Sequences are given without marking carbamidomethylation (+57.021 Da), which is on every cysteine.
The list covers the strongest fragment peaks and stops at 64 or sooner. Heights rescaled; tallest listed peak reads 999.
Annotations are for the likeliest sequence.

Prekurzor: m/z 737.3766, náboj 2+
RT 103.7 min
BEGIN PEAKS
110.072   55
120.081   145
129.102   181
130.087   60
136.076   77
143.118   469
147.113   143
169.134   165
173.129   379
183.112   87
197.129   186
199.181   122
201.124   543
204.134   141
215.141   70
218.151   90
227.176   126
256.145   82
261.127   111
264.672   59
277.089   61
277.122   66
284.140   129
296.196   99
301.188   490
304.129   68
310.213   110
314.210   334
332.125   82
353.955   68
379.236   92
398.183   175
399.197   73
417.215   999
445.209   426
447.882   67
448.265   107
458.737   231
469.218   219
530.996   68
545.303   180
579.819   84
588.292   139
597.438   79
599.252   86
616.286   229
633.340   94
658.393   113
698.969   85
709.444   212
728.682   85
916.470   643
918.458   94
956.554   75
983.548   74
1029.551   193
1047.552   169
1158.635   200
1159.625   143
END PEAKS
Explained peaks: 417.215 (a4), 916.470 (y8), 301.188 (y3), 445.209 (b4), 458.737 (y8++), 616.286 (int. PWNAF), 469.218 (int. PWNA), 1029.551 (y9), 129.102 (y1-H2O), 398.183 (int. PWN), 120.081 (imm F), 147.113 (y1), 204.134 (y2), 633.340 (y6), 332.125 (b3), 136.076 (imm Y), 304.129 (a3), 130.087 (y1-NH3)
Call: [-17.0265]-QYGIIPWNAFPGK
Confidence: fairly confident
Alternative assignments: nothing close
Mods: cyclisation to pyroglutamate on the N-terminus | Chemical formula: C73H100N16O17 | Theoretical neutral mass: 1472.7452 Da | Mass error: -4.5 ppm | Backbone bonds with an ion: 7 of 12 | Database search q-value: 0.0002 | Species: Mus musculus | Observed mass: 1472.739 Da | Residues whose order the peaks leave open: Q1-G3, P6-W7, N8-F10
Likely also present: TVLIM[+15.9949]ELINNVAK (2+), giving 201.124 (b2), 218.151 (y2), 314.210 (b3), 545.303 (y5), 658.393 (y6), 1047.552 (y9)

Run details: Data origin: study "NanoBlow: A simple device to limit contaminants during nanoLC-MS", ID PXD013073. Derived from Mus musculus. Conditions of this sample: material: brain tryptic digest; dose: 100 ng peptide injected. The digesting enzyme was trypsin. Mass spectrometer Q Exactive, fragmentation HCD.